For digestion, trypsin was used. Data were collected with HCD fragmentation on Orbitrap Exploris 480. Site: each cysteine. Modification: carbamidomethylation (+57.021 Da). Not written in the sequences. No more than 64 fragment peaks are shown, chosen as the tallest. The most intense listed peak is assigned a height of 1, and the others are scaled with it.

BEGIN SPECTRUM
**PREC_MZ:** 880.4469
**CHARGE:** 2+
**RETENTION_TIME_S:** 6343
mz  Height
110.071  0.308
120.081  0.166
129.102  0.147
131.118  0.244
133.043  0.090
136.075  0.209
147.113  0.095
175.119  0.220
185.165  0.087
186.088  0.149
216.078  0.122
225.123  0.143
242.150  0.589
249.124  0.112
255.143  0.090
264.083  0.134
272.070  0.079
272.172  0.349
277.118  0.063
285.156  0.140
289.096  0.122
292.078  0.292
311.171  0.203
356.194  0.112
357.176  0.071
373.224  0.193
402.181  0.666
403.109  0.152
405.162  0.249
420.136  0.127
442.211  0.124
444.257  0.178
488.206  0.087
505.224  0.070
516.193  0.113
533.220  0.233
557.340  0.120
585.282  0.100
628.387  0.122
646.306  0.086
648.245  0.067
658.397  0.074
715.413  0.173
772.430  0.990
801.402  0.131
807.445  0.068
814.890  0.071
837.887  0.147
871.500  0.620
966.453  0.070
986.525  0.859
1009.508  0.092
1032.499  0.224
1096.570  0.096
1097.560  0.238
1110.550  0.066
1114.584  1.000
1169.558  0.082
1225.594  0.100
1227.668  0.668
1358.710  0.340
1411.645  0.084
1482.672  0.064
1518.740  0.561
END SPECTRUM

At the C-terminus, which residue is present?
R, that is, arginine.

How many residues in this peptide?
Its length is 16 residues.

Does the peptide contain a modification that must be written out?
Modifications to report: none.

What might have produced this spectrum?
IQCMLQDVGSALATPR - 99%

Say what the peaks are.
- 133.043: immonium C(cam)
- 175.119: y1
- 225.123: b2-17
- 242.150: b2
- 255.143: y2-17
- 264.083: int CM-28
- 272.172: y2
- 289.096: int QC
- 292.078: int CM
- 356.194: y3-17
- 357.176: int LQD
- 373.224: y3
- 402.181: b3
- 405.162: int CML
- 420.136: int QCM
- 444.257: y4
- 505.224: a4
- 516.193: b4-17
- 533.220: b4
- 557.340: y5
- 646.306: b5
- 715.413: y7
- 772.430: y8
- 814.890: y15-18^2
- 871.500: y9
- 986.525: y10
- 1096.570: y11-18
- 1097.560: y11-17
- 1114.584: y11
- 1227.668: y12
- 1358.710: y13
- 1518.740: y14

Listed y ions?
y1, y2, y3, y4, y5, y7, y8, y9, y10, y11, y12, y13 and y14.

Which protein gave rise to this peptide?
Corrinoid adenosyltransferase MMAB (Mmab, Q9D273), residues 111 to 126.

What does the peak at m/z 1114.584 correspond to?
The signal at m/z 1114.584 corresponds to y11, namely the last 11 residues (QDVGSALATPR), charge 1+.

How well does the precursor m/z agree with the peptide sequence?
The m/z should be 880.4451 in theory, so the error is +2.0 ppm.